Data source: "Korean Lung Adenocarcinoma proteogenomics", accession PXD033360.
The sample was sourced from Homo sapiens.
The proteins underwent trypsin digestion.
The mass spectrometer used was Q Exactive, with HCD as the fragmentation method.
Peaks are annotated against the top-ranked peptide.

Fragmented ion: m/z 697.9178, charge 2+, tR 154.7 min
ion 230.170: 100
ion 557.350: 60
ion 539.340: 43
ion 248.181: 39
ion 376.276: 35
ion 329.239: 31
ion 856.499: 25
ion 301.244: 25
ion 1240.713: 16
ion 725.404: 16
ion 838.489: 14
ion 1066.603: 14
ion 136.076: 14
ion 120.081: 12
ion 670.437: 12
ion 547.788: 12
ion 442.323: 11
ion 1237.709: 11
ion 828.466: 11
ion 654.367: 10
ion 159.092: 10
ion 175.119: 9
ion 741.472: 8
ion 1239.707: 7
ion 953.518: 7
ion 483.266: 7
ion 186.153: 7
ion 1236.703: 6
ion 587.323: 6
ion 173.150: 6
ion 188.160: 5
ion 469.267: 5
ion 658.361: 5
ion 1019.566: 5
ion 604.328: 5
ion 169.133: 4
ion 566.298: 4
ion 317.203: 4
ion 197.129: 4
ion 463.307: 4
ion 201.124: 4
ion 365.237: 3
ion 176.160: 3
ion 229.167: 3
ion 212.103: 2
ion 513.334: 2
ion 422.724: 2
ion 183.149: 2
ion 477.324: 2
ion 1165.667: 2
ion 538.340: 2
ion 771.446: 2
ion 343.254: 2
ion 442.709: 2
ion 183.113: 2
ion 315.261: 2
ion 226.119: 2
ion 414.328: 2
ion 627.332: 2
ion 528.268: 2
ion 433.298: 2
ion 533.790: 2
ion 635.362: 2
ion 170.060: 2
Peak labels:
ion	m/z
immonium Y	136.076
tag ion	230.170
a1	301.244
b1	329.239
y1	376.276
a2	414.328
b2	442.323
y2	539.340
b3	557.350
y3	654.367
b4	670.437
y4	725.404
b5	741.472
y5	838.489
b6	856.499
y6	953.518
b7	1019.566
y7	1066.603
Leading candidate: [TMT6plex]-VLDIADYK[TMT6plex]
Match confidence: near certain
Competing matches: none close
PTMs: a TMT 6/10/11-plex tag on the N-terminus and a TMT 6/10/11-plex tag on K8
Chemical formula: C59[13C]8H109N11[15N]2O18
Calculated mass: 1393.8223 Da
Explained intensity: 63%
Bond coverage: 7 of 7
Source protein: Grainyhead-like protein 2 homolog (GRHL2, Q6ISB3)
Residues: 331-338
Observed mass: 1393.821 Da